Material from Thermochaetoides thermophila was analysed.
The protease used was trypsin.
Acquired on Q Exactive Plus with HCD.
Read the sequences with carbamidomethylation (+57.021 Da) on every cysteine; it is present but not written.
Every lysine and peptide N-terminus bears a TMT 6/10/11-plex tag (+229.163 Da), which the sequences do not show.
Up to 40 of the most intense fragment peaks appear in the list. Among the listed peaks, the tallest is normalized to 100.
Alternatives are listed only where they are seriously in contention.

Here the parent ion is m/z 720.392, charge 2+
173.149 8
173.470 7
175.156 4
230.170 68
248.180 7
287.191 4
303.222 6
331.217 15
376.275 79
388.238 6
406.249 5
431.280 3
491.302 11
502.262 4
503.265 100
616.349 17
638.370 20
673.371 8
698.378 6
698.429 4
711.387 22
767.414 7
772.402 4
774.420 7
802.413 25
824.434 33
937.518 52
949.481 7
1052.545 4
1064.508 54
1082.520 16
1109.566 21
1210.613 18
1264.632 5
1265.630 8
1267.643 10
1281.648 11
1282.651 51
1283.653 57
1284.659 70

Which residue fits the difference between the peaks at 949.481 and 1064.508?
Between the peaks lies a gap of 115.027, matching aspartate (D), for which the residue mass is 115.027.

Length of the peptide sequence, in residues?
9 amino acid residues.

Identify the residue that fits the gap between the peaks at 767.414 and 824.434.
The residue matching the gap of 57.020 is glycine (G), residue mass 57.021.

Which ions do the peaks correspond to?
cleaved tag = 230.17, a1 = 303.22, b1 = 331.22, y1 = 376.28, b2 = 388.24, y2 = 491.30, b3 = 503.27, b4 = 616.35, y3 = 638.37, b5 = 673.37, precursor-H2O^2 = 711.39, y4 = 767.41, a6 = 774.42, b6 = 802.41, y5 = 824.43, y6 = 937.52, b7 = 949.48, y7 = 1052.55, b8 = 1064.51, y8 = 1109.57

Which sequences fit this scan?
TGDIGEFDK - 0.99

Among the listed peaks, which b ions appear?
b1, b2, b3, b4, b5, b6, b7 and b8.

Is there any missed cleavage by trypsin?
None present.

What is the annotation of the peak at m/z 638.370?
You are looking at y3 at m/z 638.370, which corresponds to the last 3 residues (FDK), charge 1+.

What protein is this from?
AMP-dependent synthetase/ligase domain-containing protein (CTHT_0030170, G0S3P9, Chaetomium thermophilum), residues 536 to 544.